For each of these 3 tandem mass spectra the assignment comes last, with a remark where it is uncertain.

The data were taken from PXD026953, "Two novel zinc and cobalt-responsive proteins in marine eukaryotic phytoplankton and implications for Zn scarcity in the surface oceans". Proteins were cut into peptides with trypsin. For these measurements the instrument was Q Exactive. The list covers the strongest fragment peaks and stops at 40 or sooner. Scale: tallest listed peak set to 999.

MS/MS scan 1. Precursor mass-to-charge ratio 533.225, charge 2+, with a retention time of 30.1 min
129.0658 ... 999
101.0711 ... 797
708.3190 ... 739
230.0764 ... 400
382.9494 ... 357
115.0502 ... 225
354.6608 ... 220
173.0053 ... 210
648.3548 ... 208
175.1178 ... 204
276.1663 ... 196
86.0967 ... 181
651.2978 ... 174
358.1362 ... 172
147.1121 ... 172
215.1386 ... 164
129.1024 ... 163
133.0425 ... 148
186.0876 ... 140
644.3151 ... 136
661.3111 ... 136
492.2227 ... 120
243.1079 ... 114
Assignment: GAGGDGPM(+15.99)MTR
Confidence: 55%
Also possible: GAGGDGPMM(+15.99)TR [45%]
Localization is not certain.
Protein match: Phosphate transport protein (PTP1, B8BVT0)
Interpreted peaks, assuming the first: a(2)+ 101.0711, internal GG 115.0502, b(2)+ 129.0658, y(1)+ 175.1178, b(3)+ 186.0876, internal GGD 230.0764, b(4)+ 243.1079, y(2)+ 276.1663, y(6)++ 354.6608, b(5)+ 358.1362, y(6)-CH4SO+ 644.3151, y(5)+ 651.2978, y(6)+ 708.3190

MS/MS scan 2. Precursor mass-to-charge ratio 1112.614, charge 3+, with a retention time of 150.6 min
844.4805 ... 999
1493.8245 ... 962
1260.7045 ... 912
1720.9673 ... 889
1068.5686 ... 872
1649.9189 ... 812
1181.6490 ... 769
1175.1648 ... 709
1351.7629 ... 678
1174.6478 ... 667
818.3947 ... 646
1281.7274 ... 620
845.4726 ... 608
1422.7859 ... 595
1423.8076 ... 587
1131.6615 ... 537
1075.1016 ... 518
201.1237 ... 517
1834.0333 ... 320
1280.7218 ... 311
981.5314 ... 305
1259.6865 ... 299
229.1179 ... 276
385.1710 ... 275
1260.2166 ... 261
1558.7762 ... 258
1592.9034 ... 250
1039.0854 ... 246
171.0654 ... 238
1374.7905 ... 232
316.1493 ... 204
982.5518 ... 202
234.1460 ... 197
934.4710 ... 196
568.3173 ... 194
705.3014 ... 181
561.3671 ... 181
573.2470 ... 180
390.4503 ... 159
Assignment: DLSSSTNLGISLASGVIAGVAAAVISHPADTLLSK
Confidence: 90%
Also possible: n/a
PTMs: none
Chemical formula: C145H247N39O50
Bond coverage: 21 of 34
Protein match: Phosphate transport protein (PTP1, B8BVT0)
Order not fixed by the main ion series: D1-L2, T6-N7, G9-I10, S11-A13, S14-V16, P28-D30, T31-L33, S34-K35
Interpreted peaks: a(2)+ 201.1237, b(2)+ 229.1179, y(2)+ 234.1460, b(3)+ 316.1493, b(4)-H2O+ 385.1710, y(5)+ 561.3671, b(6)-H2O+ 573.2470, b(7)+ 705.3014, b(8)+ 818.3947, y(8)+ 844.4805, y(9)+ 981.5314, y(22)++ 1039.0854, y(10)+ 1068.5686, y(25)++ 1174.6478, y(11)+ 1181.6490, y(12)+ 1280.7218, y(13)+ 1351.7629, y(14)+ 1422.7859, y(30)++ 1423.8076, y(15)+ 1493.8245, y(16)+ 1592.9034, y(17)+ 1649.9189, y(18)+ 1720.9673, y(19)+ 1834.0333

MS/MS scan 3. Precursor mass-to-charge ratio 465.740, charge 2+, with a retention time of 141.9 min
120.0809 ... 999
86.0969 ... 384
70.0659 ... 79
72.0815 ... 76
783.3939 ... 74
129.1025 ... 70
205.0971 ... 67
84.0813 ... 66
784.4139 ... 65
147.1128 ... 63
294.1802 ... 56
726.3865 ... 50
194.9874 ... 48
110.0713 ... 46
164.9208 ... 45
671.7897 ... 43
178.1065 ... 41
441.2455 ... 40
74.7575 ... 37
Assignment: FGGVEFFK
Confidence: 99%
Also possible: n/a
PTMs: none
Chemical formula: C47H63N9O11
Bond coverage: 5 of 7
Protein match: Phosphate transport protein (PTP1, B8BVT0)
Order not fixed by the main ion series: G3-E5
Interpreted peaks: immonium V 72.0815, immonium K-NH3 84.0813, immonium F 120.0809, y(1)-H2O+ 129.1025, y(1)+ 147.1128, b(2)+ 205.0971, y(2)+ 294.1802, y(3)+ 441.2455, y(6)+ 726.3865, y(7)+ 783.3939